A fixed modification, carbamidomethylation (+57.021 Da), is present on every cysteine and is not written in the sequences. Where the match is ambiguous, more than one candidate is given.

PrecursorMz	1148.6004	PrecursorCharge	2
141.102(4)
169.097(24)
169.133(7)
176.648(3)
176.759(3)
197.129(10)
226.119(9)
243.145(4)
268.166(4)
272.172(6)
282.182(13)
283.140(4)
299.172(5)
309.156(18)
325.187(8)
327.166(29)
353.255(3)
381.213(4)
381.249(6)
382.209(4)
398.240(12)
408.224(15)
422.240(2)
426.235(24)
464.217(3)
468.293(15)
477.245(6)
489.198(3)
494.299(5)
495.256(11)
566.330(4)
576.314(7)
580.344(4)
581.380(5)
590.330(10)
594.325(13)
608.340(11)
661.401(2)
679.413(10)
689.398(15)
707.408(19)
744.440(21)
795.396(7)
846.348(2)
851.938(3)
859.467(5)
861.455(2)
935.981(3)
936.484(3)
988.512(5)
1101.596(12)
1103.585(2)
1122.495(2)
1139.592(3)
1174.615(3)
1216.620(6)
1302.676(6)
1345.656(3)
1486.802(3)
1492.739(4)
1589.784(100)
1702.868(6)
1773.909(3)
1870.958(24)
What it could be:
#1 VPAGTPAIPFEDIEDYLPVPR	confident
Modified residues: none
Monoisotopic mass: 2295.1787 Da
Precursor mass error: +3.3 ppm
Bonds covered: 17 of 20
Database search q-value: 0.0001
Organism: Dehalobacter restrictus
Neutral mass: 2295.186 Da
Order taken from the database: V1-P2, P18-V19, P20-R21
Assignments:
y2 272.172
y4 468.293
y5 581.380
y6 744.440
y7 859.467
y8 988.512
y9 1101.596
y10 1216.620
y11 1345.656
y12 1492.739
y13 1589.784
y13 2+ 795.396
y14 1702.868
y14 2+ 851.938
y15 1773.909
y16 1870.958
y16 2+ 935.981
b2 197.129
b3 268.166
b4 325.187
b5 426.235
b7 594.325
b8 707.408
b5-H2O 408.224
b7-H2O 576.314
b8-H2O 689.398
a2 169.133
a5 398.240
a7 566.330
a8 679.413
precursor-H2O 2+ 1139.592
PA-CO internal 141.102
PA internal 169.097
PAG internal 226.119
PAI internal 282.182
PAGT internal 327.166
PFED internal 489.198
PAGTPA internal 495.256
y16 2+ iso1 936.484

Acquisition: Sample organism: Dehalobacter restrictus. The proteins had been digested by trypsin. Instrument = Orbitrap Exploris 480; fragmentation = HCD.